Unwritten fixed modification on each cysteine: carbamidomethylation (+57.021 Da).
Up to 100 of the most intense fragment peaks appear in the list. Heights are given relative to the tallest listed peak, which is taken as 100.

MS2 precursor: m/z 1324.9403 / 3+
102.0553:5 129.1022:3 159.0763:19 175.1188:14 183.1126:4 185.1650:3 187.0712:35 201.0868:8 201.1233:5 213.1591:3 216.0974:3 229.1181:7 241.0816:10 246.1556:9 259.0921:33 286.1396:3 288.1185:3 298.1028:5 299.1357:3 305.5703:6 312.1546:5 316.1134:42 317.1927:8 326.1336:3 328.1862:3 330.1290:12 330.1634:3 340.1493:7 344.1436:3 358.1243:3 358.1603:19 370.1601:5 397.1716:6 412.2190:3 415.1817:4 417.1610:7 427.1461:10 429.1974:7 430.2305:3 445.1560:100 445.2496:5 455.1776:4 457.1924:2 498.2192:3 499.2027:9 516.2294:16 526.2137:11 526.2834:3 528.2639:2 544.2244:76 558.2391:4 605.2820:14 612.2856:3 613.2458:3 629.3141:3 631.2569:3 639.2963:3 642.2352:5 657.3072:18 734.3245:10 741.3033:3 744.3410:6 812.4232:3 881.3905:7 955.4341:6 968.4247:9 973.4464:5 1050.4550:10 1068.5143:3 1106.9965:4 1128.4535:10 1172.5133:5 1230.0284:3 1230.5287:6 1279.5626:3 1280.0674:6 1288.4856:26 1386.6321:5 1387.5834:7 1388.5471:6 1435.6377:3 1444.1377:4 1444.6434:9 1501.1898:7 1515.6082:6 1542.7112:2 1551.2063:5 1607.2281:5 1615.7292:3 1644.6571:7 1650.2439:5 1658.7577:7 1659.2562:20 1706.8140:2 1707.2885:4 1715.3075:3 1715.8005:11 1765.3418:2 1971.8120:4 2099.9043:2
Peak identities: 102.06 imm(E), 159.08 a_2, 175.12 y_1, 183.11 internal-IS-H2O, 185.17 internal-VI-CO, 187.07 b_2, 201.09 internal-AE, 201.12 internal-IS, 213.16 internal-VI, 216.10 internal-SQ, 229.12 internal-EV, 241.08 internal-EE-H2O, 246.16 y_2, 259.09 internal-EE, 288.12 a_3, 298.10 b_3-H2O, 312.15 internal-TID-H2O, 316.11 b_3, 317.19 y_3, 328.19 internal-IVD, 330.13 internal-AEE, 330.16 internal-TID, 340.15 internal-EEV-H2O, 358.16 internal-EEV, 417.16 a_4, 427.15 b_4-H2O, 429.20 internal-AEEV, 430.23 internal-ISQT, 445.16 b_4, 445.25 y_4, 516.23 a_5, 526.21 b_5-H2O, 544.22 b_5, 605.28 y_5, 629.31 a_6, 639.30 b_6-H2O, 657.31 b_6, 734.32 y_6, 744.34 b_7, 881.39 y_7, 955.43 b_9-H2O, 968.42 y_8, 973.45 b_9, 1050.46 y_17²⁺, 1068.51 b_10-H2O, 1107.00 y_18²⁺, 1128.45 y_9, 1172.51 y_19²⁺, 1230.03 y_20²⁺, 1230.53 y_20²⁺ isotope, 1279.56 y_21²⁺, 1280.07 y_21²⁺ isotope, 1288.49 y_10, 1386.63 y_23²⁺, 1435.64 y_24-NH3²⁺, 1444.14 y_24²⁺, 1444.64 y_24²⁺ isotope, 1515.61 y_12, 1551.21 y_26²⁺, 1644.66 y_13, 1650.24 y_28-NH3²⁺, 1658.76 y_28²⁺, 1659.26 y_28²⁺ isotope, 1715.31 y_29²⁺, 1715.80 y_29²⁺ isotope, 1971.81 y_16, 2099.90 y_17
Possible identities: {"DAEEVISQTIDTIVDMIKNNVEQVCCSFECQAAR": "high"}
Modified residues: only the fixed ones
Formula: C163H266N46O61S4
Mass error: -0.5 ppm
Matched intensity: 85%
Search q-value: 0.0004
Protein: Collagen alpha-1(VI) chain (Col6a1, Q04857)
Observed mass: 3971.799 Da
Residues the ladder does not order: D1-A2, T12-I13, N19-V21, Q23-V24

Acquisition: The specimen is from Mus musculus. The sample: treatment: pulsed SILAC heavy lysine diet. The peptides result from digestion with trypsin. Precursor fragmentation: HCD.